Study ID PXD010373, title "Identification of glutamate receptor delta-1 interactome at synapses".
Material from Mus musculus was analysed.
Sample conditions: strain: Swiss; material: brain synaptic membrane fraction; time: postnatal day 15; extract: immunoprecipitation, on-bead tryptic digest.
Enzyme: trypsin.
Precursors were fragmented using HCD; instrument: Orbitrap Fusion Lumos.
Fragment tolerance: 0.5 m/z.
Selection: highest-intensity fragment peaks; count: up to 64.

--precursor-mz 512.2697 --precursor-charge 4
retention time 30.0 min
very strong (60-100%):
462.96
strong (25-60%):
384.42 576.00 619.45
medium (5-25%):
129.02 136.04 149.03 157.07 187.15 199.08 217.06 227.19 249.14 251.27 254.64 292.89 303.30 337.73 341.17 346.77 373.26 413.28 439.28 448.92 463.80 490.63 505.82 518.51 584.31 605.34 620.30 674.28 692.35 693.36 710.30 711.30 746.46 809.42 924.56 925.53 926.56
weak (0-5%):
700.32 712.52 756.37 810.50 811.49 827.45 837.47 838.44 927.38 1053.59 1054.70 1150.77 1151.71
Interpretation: HLSTPSSVSPEPQDPAKLR, 0.99
Calculated monoisotopic mass: 2045.0542 Da | Intensity explained: 63% | Backbone bonds with an ion: 11 of 18 | Protein: Rho guanine nucleotide exchange factor 12 (Arhgef12, Q8R4H2) | Position in protein: 629-647 | Taxon: Mus musculus | Neutral mass: 2045.050 Da | Order taken from the database: H1-L2, S3-T4, P15-R19
Marked peaks: 157.07: y1-H2O | 251.27: b2 | 292.89: y5++ | 384.42: y10+++ | 413.28: y11+++ | 439.28: b4 | 448.92: b9++ | 462.96: y8++ | 576.00: y10++ | 584.31: y5 | 605.34: b6-H2O | 619.45: y11++ | 674.28: b13++ | 692.35: b7-H2O | 693.36: b7-H2O 13C | 710.30: b7 | 711.30: b7 13C | 756.37: y14++ | 827.45: y7 | 924.56: y8 | 925.53: y8 13C | 1053.59: y9 | 1054.70: y9 13C | 1150.77: y10